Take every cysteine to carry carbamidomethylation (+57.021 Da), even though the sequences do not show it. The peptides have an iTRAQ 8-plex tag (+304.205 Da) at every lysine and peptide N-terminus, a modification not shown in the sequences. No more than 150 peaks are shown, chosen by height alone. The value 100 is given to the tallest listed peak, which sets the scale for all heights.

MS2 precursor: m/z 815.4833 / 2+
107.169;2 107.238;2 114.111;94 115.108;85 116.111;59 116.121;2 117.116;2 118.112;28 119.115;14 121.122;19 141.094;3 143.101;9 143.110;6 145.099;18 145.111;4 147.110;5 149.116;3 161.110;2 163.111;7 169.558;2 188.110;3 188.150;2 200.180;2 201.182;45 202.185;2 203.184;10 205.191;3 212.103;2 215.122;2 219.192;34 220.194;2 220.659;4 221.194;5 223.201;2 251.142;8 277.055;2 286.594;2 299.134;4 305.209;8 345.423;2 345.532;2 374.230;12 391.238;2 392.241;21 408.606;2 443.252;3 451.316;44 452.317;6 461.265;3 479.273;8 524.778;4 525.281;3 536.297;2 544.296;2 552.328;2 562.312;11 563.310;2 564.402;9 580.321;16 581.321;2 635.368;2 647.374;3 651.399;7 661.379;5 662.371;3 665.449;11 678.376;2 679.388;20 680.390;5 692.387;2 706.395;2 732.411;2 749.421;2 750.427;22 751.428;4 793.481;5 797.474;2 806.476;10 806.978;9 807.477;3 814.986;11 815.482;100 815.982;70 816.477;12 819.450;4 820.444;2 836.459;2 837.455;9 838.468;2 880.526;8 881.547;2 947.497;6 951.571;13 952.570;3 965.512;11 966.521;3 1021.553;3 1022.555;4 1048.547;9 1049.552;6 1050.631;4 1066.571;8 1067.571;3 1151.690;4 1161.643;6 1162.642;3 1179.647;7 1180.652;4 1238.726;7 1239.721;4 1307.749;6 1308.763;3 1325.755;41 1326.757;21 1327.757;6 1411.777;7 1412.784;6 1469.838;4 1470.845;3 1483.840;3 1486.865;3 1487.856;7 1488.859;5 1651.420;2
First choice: SSTVASQTIK
ID confidence: 0.99
Calculated mass: 1628.9559 Da
Precursor mass error: -2.3 ppm
Share of listed intensity explained: 67%
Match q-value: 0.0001
Protein: Basement membrane-specific heparan sulfate proteoglycan core protein (C7M84_024880, A0A3R7MHL2)
Peaks accounted for: 815.482 p^2; 114.111 reporter; 115.108 reporter; 815.982 p^2 iso1; 116.111 reporter; 451.316 y1; 118.112 reporter; 750.427 b5; 392.241 b1; 679.388 b4; 121.122 reporter; 580.321 b3; 119.115 reporter; 951.571 y6; 816.477 p^2 iso2; 965.512 b7; 562.312 b3-18; 665.449 y3; 806.476 p-18^2; 806.978 p-18^2 iso1; 1048.547 b8-18; 837.455 b6; 564.402 y2; 880.526 y5; 479.273 b2; 1066.571 b8; 305.209 cleaved tag; 1238.726 y9; 1179.647 b9; 947.497 b7-18; 1161.643 b9-18; 1049.552 b8-18 iso1; 452.317 y1 iso1; 680.390 b4 iso1; 661.379 b4-18; 1151.690 y8; 751.428 b5 iso1; 1239.721 y9 iso1; 819.450 b6-18; 1050.631 y7; 1180.652 b9 iso1; 1067.571 b8 iso1; 952.570 y6 iso1; 461.265 b2-18; 966.521 b7 iso1; 807.477 p-18^2 iso2; 1162.642 b9-18 iso1; 563.310 b3-18 iso1; 116.121 reporter; 581.321 b3 iso1; 552.328 a3; 732.411 b5-18; 117.116 reporter

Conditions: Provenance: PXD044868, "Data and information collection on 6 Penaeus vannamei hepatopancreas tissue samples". The biological material was derived from Penaeus vannamei. Conditions of this sample: material: hepatopancreas; treatment: white spot syndrome virus infection; time: 12 h post infection. Protease for the digest: trypsin. Instrument | Q Exactive HF.